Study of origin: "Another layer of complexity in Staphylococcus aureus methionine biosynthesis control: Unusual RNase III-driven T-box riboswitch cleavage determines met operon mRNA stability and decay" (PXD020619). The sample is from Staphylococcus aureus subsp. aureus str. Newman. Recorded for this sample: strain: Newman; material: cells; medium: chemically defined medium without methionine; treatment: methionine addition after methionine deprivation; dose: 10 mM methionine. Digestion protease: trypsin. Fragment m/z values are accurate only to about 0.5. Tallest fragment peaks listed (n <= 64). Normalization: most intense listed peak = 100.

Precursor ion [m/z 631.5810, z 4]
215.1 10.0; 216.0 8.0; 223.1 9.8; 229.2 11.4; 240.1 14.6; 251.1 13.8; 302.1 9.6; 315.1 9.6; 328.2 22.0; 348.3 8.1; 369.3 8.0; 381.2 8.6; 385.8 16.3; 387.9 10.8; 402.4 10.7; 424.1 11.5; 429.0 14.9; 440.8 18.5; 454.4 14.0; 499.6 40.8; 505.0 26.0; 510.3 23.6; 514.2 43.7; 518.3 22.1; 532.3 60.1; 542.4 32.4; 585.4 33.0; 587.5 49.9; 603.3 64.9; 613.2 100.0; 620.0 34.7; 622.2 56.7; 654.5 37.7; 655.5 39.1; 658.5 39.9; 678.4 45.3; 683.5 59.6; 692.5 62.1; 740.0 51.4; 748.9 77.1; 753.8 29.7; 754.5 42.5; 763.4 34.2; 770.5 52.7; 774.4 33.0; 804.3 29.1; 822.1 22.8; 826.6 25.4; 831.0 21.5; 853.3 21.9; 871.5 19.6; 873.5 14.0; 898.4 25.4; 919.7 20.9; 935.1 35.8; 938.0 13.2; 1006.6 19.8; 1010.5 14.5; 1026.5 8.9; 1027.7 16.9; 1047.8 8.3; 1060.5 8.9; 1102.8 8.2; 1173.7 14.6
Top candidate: ISVPIHYDTFPLIEQDPQQFK[+8.0142] (near certain, 99%)
Mods: a heavy SILAC label on K21
Formula: C112[13C]6H175N25[15N]2O34
Precursor mass error: +0.5 ppm
Share of listed intensity explained: 35%
Backbone bonds with an ion: 10 of 20
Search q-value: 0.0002
Protein match: UPF0173 metal-dependent hydrolase NWMN_1601 (NWMN_1601, A6QHP1)
Protein positions: 190-210
Species: Staphylococcus aureus
Precursor neutral mass: 2522.295 Da
Marked peaks:
mz,ion
302.1,y2
328.2,y5 2+
369.3,a4
385.8,y6 2+
510.3,b5
514.2,y8 2+ or b9 2+
587.5,b10 2+
655.5,y5
683.5,b12-H2O 2+
692.5,b12 2+
748.9,b13 2+
770.5,y6
804.3,y20 3+ or b14-H2O 2+
898.4,y7
935.1,b16 2+
1010.5,y8-NH3
1026.5,b9
1027.7,y8
1047.8,b18 2+
1173.7,b10